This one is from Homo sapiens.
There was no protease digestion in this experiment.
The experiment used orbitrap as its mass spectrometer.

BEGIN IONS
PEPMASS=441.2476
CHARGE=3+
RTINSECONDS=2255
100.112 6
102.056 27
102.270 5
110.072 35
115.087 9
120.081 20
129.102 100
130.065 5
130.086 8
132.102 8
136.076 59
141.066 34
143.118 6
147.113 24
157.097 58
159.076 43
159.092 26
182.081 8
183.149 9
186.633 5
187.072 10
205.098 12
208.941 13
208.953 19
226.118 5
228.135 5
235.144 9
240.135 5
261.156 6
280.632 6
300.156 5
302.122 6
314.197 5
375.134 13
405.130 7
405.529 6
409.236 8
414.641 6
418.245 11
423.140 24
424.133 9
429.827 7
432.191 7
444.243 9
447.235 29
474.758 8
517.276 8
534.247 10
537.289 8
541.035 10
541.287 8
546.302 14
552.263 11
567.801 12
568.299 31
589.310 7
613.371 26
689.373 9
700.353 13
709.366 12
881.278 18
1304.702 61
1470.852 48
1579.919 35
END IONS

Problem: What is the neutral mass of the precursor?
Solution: 1320.721 Da, where the mass equals 3 times (m/z − 1.00728).

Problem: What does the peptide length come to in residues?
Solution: A total of 10 residues.

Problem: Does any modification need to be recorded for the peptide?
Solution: None to report.

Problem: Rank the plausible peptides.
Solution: KVQEKYVWNK (99%)

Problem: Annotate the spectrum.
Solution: 102.056 imm E | 129.102 y1-H2O | 130.086 y1-NH3 | 136.076 imm Y | 147.113 y1 | 159.092 imm W | 261.156 y2 | 447.235 y3 | 546.302 y4 | 613.371 b5 | 709.366 y5

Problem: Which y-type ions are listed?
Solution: y1, y2, y3, y4 and y5.

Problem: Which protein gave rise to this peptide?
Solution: Small ribosomal subunit protein mS29 (DAP3, P51398), residues 203 to 212.

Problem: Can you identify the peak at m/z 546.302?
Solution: The peak at m/z 546.302 is assigned to y4, which represents the last 4 residues (VWNK), charge 1+.